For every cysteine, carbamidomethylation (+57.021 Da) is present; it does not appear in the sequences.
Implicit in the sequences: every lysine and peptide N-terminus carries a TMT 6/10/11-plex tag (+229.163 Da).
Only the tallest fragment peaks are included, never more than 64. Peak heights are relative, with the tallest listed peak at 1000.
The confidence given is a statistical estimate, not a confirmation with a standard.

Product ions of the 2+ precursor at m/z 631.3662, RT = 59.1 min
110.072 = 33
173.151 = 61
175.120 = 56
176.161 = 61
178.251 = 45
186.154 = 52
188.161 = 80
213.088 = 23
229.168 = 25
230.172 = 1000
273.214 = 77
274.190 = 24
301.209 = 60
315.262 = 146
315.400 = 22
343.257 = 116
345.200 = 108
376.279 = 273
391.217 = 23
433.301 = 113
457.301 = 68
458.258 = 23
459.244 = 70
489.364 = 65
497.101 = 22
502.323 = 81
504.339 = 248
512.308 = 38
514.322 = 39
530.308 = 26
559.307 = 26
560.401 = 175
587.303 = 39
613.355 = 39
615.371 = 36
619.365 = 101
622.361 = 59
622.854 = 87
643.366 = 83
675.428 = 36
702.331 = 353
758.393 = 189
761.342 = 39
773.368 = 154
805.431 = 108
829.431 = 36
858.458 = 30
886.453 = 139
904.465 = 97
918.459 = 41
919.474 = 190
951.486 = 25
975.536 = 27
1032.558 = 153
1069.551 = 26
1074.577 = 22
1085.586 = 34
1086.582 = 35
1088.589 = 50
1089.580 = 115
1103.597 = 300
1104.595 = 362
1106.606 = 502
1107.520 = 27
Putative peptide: INGEDAGK - 0.99
Mods: only the fixed ones | Elemental formula: C48[13C]8H94N12[15N]2O18 | Calculated mass: 1260.7080 Da | Error: +7.8 ppm | Cleavages seen: 7 of 7 | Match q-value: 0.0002 | From protein: Histidine kinase (Dhaf_0099, B8FY63) | Protein positions: 71-78 | Protein's organism: Desulfitobacterium hafniense | Order not fixed by the main ion series: none
Fragment annotation: y1 = 376.279; y2 = 433.301; y3 = 504.339; y4 = 619.365; y6 = 805.431; y7 = 919.474; b1 = 343.257; b2 = 457.301; b3 = 514.322; b4 = 643.366; b5 = 758.393; b6 = 829.431; b7 = 886.453; a1 = 315.262; a4 = 615.371; a7 = 858.458; prec-H2O++ = 622.361; prec-NH3++ = 622.854; cleaved tag = 230.172

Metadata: Biological source: Desulfitobacterium hafniense DCB-2. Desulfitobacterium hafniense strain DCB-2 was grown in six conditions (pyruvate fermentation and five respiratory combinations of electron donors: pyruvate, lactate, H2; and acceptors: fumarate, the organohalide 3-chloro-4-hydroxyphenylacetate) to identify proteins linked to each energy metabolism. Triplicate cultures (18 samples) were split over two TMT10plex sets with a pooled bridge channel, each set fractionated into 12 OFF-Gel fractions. Recorded for this sample: strain: DCB-2; material: cells; extract: OFF-Gel peptide fraction; fraction: 01. Cleavage enzyme: trypsin. Fragment spectra were generated by HCD and measured on Orbitrap Fusion Lumos.